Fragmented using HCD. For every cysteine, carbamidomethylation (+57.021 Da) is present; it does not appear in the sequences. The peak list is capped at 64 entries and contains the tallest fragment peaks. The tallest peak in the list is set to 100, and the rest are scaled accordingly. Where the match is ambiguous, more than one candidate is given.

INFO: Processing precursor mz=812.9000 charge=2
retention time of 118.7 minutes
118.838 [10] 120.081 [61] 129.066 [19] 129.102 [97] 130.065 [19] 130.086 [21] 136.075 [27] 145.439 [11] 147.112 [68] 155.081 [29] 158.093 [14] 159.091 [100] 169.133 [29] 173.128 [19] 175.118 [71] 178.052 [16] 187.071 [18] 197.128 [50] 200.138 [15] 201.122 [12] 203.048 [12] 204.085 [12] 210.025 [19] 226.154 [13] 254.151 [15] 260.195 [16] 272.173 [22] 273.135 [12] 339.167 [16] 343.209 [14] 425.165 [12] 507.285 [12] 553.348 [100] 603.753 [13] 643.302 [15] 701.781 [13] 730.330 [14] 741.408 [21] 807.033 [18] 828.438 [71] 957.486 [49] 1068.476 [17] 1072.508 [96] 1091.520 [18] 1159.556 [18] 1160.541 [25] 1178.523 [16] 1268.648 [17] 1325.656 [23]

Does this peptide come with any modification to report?
Nope.

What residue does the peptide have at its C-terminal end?
R = arginine.

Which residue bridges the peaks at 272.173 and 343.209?
The spacing comes out at 71.036. That corresponds to alanine (A), residue mass 71.037.

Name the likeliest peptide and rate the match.
  EGIGPVDESGMPIAPR 99%

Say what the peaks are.
158.093 = y1-NH3, 175.118 = y1, 187.071 = b2, 254.151 = internal GPV, 272.173 = y2, 339.167 = b4-H2O, 343.209 = y3, 553.348 = y5, 741.408 = y7, 828.438 = y8, 957.486 = y9, 1072.508 = y10, 1268.648 = y12, 1325.656 = y13

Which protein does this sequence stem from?
Vinexin (SORBS3, O60504), residues 122 to 137.

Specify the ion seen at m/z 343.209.
The signal at m/z 343.209 corresponds to y3, namely the last 3 residues (APR), charge 1+.

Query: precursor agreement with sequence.
Expected m/z 812.9036; deviation -4.4 ppm.

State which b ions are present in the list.
b2.